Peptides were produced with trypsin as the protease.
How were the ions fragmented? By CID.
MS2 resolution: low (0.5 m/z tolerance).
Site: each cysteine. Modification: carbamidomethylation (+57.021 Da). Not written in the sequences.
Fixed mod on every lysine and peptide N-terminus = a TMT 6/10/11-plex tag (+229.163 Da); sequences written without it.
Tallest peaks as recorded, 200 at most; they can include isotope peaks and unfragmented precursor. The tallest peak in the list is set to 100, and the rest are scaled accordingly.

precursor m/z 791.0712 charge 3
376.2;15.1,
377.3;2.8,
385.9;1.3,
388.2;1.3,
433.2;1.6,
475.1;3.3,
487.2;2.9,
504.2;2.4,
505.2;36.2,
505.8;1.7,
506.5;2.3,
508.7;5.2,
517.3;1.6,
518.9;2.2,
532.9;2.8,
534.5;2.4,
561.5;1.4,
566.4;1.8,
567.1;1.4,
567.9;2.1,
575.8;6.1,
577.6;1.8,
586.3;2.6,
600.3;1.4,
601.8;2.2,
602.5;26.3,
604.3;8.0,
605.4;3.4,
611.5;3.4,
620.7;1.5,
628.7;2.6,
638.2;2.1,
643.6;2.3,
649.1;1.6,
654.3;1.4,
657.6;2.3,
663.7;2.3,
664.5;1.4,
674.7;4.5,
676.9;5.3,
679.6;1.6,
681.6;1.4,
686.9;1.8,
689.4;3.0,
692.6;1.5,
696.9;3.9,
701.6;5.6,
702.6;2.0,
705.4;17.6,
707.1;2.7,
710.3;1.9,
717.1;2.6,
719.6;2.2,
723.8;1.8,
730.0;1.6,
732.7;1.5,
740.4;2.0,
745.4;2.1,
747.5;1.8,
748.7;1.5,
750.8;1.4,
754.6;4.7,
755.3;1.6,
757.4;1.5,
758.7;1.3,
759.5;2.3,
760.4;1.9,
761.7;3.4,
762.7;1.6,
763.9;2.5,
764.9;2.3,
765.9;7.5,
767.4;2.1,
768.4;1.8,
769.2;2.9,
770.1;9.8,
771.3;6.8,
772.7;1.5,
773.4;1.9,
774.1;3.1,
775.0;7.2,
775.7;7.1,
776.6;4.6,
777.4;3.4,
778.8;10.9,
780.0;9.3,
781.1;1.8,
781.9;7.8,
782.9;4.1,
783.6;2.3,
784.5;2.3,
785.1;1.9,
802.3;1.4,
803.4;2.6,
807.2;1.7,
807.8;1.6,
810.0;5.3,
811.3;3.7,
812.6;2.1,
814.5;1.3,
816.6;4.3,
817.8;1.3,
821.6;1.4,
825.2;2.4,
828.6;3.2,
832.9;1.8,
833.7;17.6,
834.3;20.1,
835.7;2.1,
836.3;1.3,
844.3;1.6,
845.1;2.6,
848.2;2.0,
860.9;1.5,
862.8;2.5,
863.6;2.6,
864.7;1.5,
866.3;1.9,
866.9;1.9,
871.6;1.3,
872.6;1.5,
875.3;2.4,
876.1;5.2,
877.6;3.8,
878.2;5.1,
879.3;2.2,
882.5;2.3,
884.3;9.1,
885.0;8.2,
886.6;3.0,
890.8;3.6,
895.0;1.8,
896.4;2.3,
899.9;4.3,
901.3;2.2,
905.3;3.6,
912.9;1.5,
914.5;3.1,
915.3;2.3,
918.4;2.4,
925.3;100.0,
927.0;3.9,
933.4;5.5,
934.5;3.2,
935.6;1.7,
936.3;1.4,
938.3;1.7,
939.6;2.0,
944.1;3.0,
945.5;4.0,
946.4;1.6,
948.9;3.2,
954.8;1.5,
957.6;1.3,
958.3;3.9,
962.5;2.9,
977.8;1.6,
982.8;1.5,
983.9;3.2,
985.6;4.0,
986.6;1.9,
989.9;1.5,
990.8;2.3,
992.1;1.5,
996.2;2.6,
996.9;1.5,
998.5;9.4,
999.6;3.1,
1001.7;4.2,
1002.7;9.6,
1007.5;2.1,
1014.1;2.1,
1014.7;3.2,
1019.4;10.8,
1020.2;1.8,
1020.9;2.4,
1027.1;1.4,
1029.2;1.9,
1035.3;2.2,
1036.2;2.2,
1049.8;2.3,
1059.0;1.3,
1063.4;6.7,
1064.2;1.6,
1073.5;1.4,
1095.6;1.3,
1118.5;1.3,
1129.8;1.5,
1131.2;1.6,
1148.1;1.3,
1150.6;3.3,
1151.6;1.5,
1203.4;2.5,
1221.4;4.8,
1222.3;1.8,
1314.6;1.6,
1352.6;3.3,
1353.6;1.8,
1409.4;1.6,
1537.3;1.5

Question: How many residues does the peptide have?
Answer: Number of residues: 18.

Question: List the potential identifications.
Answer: AEAFASAWSAMGQETVEK, 0.99

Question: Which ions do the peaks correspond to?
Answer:
  376.2 y_1
  377.3 y_1 13C
  487.2 y_2-H2O
  505.2 y_2
  586.3 y_3-H2O
  602.5 b_10-H2O^2 or y_9-H2O^2
  604.3 y_3
  605.4 y_3 13C
  705.4 y_4
  833.7 b_14^2
  834.3 y_5
  884.3 b_15^2
  925.3 b_16-H2O^2
  998.5 b_17^2
  1019.4 y_7
  1020.2 y_7 13C
  1063.4 b_8
  1064.2 b_8 13C
  1352.6 b_11
  1353.6 b_11 13C

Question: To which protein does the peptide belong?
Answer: COMM domain-containing protein 10 (Commd10, Q8JZY2, Mus musculus), residues 106 to 123.